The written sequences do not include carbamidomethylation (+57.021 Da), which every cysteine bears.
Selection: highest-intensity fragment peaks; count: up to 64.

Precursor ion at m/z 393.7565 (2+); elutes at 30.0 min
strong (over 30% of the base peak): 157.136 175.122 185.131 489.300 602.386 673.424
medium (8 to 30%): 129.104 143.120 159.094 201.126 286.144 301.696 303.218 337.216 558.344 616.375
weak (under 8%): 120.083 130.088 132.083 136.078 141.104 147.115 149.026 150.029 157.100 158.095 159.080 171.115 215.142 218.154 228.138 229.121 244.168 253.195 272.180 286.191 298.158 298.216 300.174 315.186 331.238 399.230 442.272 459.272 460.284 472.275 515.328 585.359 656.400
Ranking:
* LALWKR: 99%
Modifications: none
Formula: C38H63N11O7
Theoretical neutral mass: 785.4912 Da
Error: +9.2 ppm
Intensity explained: 73%
Backbone bonds with an ion: 5 of 5
Neutral mass: 785.498 Da
Residues whose order the peaks leave open: none
Annotation:
602.386  y4+
489.300  y3+
673.424  y5+
157.136  a2+
185.131  b2+
175.122  y1+
303.218  y2+
337.216  y5++
301.696  y4++
159.094  imm W
286.191  y2-NH3+
472.275  y3-NH3+
585.359  y4-NH3+
272.180  int. LW-CO
656.400  y5-NH3+
298.216  b3+
300.174  int. LW
315.186  int. WK
158.095  y1-NH3+

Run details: Sample organism: Homo sapiens. The digestion used trypsin. Tandem mass spectra were obtained by HCD.